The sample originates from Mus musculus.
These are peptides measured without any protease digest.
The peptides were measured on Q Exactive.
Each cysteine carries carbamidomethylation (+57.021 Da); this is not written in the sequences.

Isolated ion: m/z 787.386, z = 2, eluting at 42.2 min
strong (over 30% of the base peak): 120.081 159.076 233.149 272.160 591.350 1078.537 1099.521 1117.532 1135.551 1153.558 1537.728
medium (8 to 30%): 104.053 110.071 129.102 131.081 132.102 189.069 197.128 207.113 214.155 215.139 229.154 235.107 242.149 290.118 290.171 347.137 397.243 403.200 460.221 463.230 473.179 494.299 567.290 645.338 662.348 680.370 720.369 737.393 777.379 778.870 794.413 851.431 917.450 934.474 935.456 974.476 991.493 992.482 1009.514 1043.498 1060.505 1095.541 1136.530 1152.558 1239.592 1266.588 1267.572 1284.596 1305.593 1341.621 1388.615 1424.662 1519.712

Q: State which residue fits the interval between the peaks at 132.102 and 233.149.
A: The step is 101.047; threonine (T) has residue mass 101.048 and matches it.

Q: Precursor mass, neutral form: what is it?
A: The expression (m/z − 1.00728) × 2 evaluates to 1572.757 Da.

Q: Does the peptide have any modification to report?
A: No, nothing to report.

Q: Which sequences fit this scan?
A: QLTHSLGGGTGSGMGTL
Certainty: almost certain
Close rivals: none

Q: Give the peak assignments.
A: 104.053 imm(M), 110.071 imm(H), 131.081 int. GT-28, 132.102 y1, 159.076 int. GT, 189.069 int. GM, 214.155 a2, 215.139 y2-18, 233.149 y2, 242.149 b2, 272.160 y3-18, 290.118 int. MGT, 290.171 y3, 347.137 int. GMGT, 403.200 y4-18, 460.221 y5-18, 463.230 b4-17, 567.290 b5, 680.370 b6, 720.369 b7-17, 737.393 b7, 778.870 parent-17^2, 794.413 b8, 851.431 b9, 934.474 b10-18, 935.456 b10-17, 991.493 b11-18, 992.482 b11-17, 1135.551 b13-18, 1136.530 b13-17, 1153.558 b13, 1266.588 b14-18, 1267.572 b14-17, 1284.596 b14, 1341.621 b15, 1424.662 b16-18

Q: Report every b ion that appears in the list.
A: b2, b5, b6, b7, b8, b9, b13, b14 and b15.

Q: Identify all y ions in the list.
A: y1, y2 and y3.

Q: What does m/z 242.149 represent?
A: m/z 242.149, ion b2, the first 2 residues (QL), charge 1+.

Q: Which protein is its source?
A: Tubulin beta-3 chain (Tubb3, Q9ERD7), residues 134 to 150; number of other genes with the same peptide: 6.